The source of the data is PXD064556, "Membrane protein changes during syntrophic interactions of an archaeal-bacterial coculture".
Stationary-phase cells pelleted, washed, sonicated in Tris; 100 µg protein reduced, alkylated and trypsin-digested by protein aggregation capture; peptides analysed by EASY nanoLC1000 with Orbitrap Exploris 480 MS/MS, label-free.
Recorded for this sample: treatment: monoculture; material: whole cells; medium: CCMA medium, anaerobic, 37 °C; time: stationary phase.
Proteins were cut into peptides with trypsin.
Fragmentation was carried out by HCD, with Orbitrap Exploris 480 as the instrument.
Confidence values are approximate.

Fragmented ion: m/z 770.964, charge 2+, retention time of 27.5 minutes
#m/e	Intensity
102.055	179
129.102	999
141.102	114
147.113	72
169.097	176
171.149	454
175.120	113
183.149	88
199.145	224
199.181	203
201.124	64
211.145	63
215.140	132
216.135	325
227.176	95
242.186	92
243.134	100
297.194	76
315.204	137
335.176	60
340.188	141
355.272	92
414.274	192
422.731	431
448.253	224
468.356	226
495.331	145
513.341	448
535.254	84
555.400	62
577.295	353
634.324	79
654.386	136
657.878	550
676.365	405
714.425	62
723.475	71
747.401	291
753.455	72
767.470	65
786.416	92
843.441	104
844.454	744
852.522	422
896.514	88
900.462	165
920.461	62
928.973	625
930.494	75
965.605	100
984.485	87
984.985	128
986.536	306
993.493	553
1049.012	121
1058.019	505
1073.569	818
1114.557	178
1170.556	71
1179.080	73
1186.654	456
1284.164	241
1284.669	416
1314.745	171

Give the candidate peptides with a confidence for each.
IIKISGPVVVAEGMK, 99%

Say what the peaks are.
129.10 (y1-H2O); 1073.57 (y11); 657.88 (y13(2+)); 1186.65 (y12); 986.54 (y10); 468.36 (b4); 199.18 (a2); 102.06 (imm E); 1314.75 (y13); 227.18 (b2); 355.27 (b3); 535.25 (y5); 634.32 (y6); 147.11 (y1); 714.43 (y14(2+)); 335.18 (y3)
Probable co-eluting peptide: VVSKVPLEIEEGNNMRPELTPAVETTAR [z=4] - 175.12 (y1); 199.15 (b2); 414.27 (b4); 448.25 (y4); 513.34 (b5); 577.30 (y5); 676.37 (y6); 723.48 (b7); 747.40 (y7); 844.45 (y8); 852.52 (b8); 965.61 (b9)